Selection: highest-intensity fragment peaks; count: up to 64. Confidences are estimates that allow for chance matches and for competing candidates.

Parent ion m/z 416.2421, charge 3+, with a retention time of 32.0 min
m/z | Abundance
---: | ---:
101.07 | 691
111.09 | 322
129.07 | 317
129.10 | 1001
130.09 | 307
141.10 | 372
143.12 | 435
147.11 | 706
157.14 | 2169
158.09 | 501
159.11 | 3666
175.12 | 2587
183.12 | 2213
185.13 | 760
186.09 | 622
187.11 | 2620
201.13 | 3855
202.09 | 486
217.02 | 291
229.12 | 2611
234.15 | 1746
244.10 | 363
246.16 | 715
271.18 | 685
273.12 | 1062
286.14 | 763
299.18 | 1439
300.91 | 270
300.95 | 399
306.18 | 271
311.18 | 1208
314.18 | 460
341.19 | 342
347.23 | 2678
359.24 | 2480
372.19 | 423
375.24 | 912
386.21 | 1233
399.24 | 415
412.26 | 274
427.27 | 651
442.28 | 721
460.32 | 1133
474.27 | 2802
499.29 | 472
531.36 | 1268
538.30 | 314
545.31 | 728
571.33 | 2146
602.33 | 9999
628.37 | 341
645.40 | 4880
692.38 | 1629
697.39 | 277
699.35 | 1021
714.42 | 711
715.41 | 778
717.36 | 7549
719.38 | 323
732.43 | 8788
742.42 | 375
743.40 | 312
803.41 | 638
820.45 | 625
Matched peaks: y1 175.12; y3 375.24; y4 538.30; y5^2 311.18; y6 692.38; y7 820.45; b4 314.18; b5 427.27; y1-17 158.09; y7-17 803.41; immonium Q 101.07
Assignment: KGAGIQAT[Dehydrated]YTVR
Reliability: 40%
Precursor neutral mass: 1245.704 Da

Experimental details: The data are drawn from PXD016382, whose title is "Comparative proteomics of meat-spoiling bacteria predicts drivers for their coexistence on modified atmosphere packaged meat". Recorded for this sample: material: bacterial cells; medium: meat simulation medium; time: exponential growth phase. Enzyme used for proteolysis: trypsin. Which instrument and fragmentation? Q Exactive HF-X and HCD.